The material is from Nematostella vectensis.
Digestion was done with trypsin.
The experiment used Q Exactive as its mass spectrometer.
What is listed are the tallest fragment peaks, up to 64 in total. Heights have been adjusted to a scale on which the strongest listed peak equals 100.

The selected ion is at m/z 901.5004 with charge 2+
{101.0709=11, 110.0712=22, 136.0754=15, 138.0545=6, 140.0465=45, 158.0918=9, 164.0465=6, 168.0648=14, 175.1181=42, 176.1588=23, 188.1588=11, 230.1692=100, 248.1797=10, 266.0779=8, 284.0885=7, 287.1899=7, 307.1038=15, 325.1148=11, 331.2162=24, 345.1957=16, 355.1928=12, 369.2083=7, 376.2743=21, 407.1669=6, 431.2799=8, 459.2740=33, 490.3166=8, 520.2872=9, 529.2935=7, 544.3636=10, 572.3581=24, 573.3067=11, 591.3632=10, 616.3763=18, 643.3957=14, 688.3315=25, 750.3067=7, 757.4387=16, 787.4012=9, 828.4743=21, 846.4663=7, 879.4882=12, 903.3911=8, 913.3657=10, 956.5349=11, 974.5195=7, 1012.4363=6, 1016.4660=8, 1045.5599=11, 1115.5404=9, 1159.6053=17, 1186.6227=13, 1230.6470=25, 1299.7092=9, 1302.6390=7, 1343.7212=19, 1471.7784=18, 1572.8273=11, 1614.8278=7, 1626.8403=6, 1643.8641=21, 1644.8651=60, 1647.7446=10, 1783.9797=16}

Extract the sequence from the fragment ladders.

The precursor at m/z 901.5004, charge 2+, has a neutral mass of 1800.986 Da.

For the y series, read from the C-terminus and start from water plus a proton (19.018):
y1 175.1181: +156.1003 = R
y? 616.3763: +441.2582 = residues left unassigned
y? 846.4663: +230.0900 = perhaps E + T, or M + V (order unknown)
y? 974.5195: +128.0532 = Q
y? 1045.5599: +71.0404 = A
y? 1159.6053: +114.0454 = N
y? 1230.6470: +71.0417 = A
y? 1343.7212: +113.0742 = L/I
y? 1471.7784: +128.0572 = Q
Subtract the last y ion from the whole peptide (MH+): 330.22 = T with the terminal +229.16

b ladder, starting at 1.007 for a proton, read from the N-terminus:
b1 331.2162: +330.2089 = T with the terminal +229.16
b2 459.2740: +128.0578 = Q
b3 572.3581: +113.0841 = L/I
b4 643.3957: +71.0376 = A
b5 757.4387: +114.0430 = N
b6 828.4743: +71.0356 = A
b7 956.5349: +128.0606 = Q
b9 1186.6227: +230.0878 = perhaps E + T (order unknown)
b10 1299.7092: +113.0865 = L/I

From b 1299.7092, y 175.1181 and the neutral mass: 328.17 = residues left unassigned

These singly charged ions give only part of the sequence: [+229.1629]-TQLANAQ<230.0878>L<328.17>R. I and L are not distinguished.

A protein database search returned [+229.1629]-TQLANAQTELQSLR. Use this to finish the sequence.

230.0878: TE, 230.090 by calculation
328.17: QSL, 328.175 by calculation
Total: 1800.990 Da calculated, 1800.986 Da from the precursor.

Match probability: 0.99
Fragment annotation: {"imm(Q)": 101.07, "y1-NH3+": 158.09, "y1+": 175.12, "tag ion": 230.17, "b1+": 331.22, "a2+": 431.28, "b2+": 459.27, "a3+": 544.36, "b3+": 572.36, "y5+": 616.38, "b4+": 643.40, "b5+": 757.44, "b6+": 828.47, "y7+": 846.47, "b7+": 956.53, "y8+": 974.52, "y9+": 1045.56, "y10+": 1159.61, "b9+": 1186.62, "y11+": 1230.65, "b10+": 1299.71, "y12+": 1343.72, "y13+": 1471.78}